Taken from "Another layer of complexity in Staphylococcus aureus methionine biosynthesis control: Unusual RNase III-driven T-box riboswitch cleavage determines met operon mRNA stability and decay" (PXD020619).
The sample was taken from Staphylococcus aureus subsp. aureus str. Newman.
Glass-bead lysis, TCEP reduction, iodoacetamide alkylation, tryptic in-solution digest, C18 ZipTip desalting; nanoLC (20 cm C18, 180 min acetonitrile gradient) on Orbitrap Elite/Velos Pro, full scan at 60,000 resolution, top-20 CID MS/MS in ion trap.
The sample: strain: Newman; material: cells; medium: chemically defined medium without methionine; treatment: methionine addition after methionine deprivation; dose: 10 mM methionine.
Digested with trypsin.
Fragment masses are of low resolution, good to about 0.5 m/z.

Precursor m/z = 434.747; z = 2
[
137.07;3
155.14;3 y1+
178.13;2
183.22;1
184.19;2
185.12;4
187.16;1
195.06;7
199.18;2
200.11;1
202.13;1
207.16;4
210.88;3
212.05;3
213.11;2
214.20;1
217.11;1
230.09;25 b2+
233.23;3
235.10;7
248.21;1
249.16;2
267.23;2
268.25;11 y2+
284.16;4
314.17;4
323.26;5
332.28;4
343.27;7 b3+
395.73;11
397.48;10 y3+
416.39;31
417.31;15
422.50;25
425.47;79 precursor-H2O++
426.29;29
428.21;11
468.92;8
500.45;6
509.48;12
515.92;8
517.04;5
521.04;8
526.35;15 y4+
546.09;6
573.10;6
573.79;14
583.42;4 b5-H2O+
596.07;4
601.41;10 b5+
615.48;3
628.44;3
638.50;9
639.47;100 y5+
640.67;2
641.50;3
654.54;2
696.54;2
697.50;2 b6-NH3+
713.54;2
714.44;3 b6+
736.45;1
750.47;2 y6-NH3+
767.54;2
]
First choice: TQIEELK[Label:13C(6)15N(2)], 99%
Modifications: a heavy SILAC label on K7
Monoisotopic mass: 867.4793 Da
Source protein: thioredoxin-dependent peroxiredoxin (NWMN_1755, A0A0H3K9A6)
Position in protein: 141-147
Taxon: Staphylococcus aureus
Measured neutral mass: 867.479 Da
Order not fixed by the main ion series: T1-Q2